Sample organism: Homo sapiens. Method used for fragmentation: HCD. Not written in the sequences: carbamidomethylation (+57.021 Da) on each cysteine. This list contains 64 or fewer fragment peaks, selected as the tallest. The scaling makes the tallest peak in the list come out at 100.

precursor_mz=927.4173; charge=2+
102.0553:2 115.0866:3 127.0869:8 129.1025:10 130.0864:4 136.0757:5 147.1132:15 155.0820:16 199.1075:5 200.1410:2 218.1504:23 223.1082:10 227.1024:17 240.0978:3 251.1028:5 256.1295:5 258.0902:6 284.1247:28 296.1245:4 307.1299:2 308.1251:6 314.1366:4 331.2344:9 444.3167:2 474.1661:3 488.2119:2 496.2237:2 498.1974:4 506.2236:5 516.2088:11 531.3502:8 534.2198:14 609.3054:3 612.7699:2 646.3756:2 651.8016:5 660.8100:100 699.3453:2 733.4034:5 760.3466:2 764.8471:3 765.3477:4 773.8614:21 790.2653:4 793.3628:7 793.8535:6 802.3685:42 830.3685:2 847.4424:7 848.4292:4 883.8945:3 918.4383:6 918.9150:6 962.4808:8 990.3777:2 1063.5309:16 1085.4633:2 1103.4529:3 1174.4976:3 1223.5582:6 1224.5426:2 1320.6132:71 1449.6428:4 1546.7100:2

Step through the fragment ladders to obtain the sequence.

Precursor m/z = 927.4173, charge = 2+, neutral mass = 1852.820 Da.

y-ion ladder, read starting at the C-terminus, from H2O plus a proton (19.018):
y1 147.1132: +128.0954 = K
y2 218.1504: +71.0372 = A
y3 331.2344: +113.0840 = L/I
y4 444.3167: +113.0823 = L/I
y5 531.3502: +87.0335 = S
y6 646.3756: +115.0254 = D
y7 733.4034: +87.0278 = S
y9 962.4808: +229.0774 = a gap that may be D + N (this step gives no order)
y10 1063.5309: +101.0501 = T
y11 1223.5582: +160.0273 = C(+57.02)
y12 1320.6132: +97.0550 = P
y13 1449.6428: +129.0296 = E
y14 1546.7100: +97.0672 = P
Last y -> MH+ (whole peptide): 307.12 = a gap that may be C(+57.02) + F (this step gives no order)

b ladder, starting at 1.007 for a proton, read from the N-terminus:
b2 251.1028: +250.0955 = a gap that may be S + Y (this step gives no order)
b3 308.1251: +57.0223 = G
b5 534.2198: +226.0947 = a gap that may be E + P (this step gives no order)

Partial sequence: <gap 250.0955>GPEPCT<gap 229.0774>SDSLLAK. L is written for L/I.

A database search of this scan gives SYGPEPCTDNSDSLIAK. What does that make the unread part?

Gap 250.0955 -> SY (250.095)
Gap 229.0774 -> DN (229.070)
The whole peptide comes to 1852.815 Da, against 1852.820 measured.

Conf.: 0.99
Peak annotations: 102.0553 is imm(E); 127.0869 is int(GP-CO); 129.1025 is y1-H2O; 130.0864 is y1-NH3; 136.0757 is imm(Y); 147.1132 is y1; 155.0820 is int(GP); 199.1075 is int(PE-CO); 200.1410 is y2-H2O; 218.1504 is y2; 223.1082 is a2; 227.1024 is int(PE); 251.1028 is b2; 258.0902 is int(PC); 284.1247 is int(GPE); 308.1251 is b3; 331.2344 is y3; 444.3167 is y4; 474.1661 is int(PCTD); 506.2236 is a5; 516.2088 is b5-H2O; 531.3502 is y5; 534.2198 is b5; 646.3756 is y6; 651.8016 is y12-H2O++; 660.8100 is y12++; 733.4034 is y7; 764.8471 is y14-H2O++; 765.3477 is y14-NH3++; 773.8614 is y14++; 793.3628 is y15-H2O++; 793.8535 is y15-NH3++; 802.3685 is y15++; 883.8945 is y16++; 962.4808 is y9; 1063.5309 is y10; 1223.5582 is y11; 1320.6132 is y12; 1449.6428 is y13; 1546.7100 is y14